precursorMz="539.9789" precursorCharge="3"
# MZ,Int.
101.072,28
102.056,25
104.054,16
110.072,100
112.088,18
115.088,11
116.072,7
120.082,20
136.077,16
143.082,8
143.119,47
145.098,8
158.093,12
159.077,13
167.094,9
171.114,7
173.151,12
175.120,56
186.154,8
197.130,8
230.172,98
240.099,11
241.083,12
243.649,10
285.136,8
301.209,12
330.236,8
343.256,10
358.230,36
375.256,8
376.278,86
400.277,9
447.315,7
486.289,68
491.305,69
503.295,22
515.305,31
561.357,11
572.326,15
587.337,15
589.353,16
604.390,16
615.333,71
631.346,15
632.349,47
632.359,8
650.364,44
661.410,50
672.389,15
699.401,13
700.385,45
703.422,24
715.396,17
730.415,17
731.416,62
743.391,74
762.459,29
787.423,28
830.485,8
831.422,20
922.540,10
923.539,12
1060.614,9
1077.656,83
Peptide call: [TMT6plex]-GAQEQLTGIDK[TMT6plex]
Est. probability: 99%
PTMs: a TMT 6/10/11-plex tag on the N-terminus and a TMT 6/10/11-plex tag on K11
Formula: C64[13C]8H122N16[15N]2O23
Calculated monoisotopic mass: 1616.9139 Da
Precursor mass error: +0.6 ppm
Cleavages seen: 9 of 10
Organism: Cupriavidus necator
Measured neutral mass: 1616.915 Da
Residues the ladder does not order: G1-A2
Fragment annotation: 376.278 is y1 | 491.305 is y2 | 604.390 is y3 | 661.410 is y4 | 762.459 is y5 | 358.230 is b2 | 486.289 is b3 | 615.333 is b4 | 743.391 is b5 | 330.236 is a2 | 587.337 is a4 | 715.396 is a5 | 101.072 is imm(Q) | 102.056 is imm(E) | 230.172 is tag ion

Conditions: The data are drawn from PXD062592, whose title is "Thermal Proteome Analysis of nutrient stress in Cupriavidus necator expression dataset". Origin (species): Cupriavidus necator H16. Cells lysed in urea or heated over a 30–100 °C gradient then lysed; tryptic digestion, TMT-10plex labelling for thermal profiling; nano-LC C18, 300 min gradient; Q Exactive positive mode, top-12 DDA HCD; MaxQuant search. Sample conditions: strain: H16; material: cells. Protease: trypsin. The mass spectrometer was Q Exactive. Peaks come from MaxQuant's processed lists, in which most multiply charged fragments are given as 1+.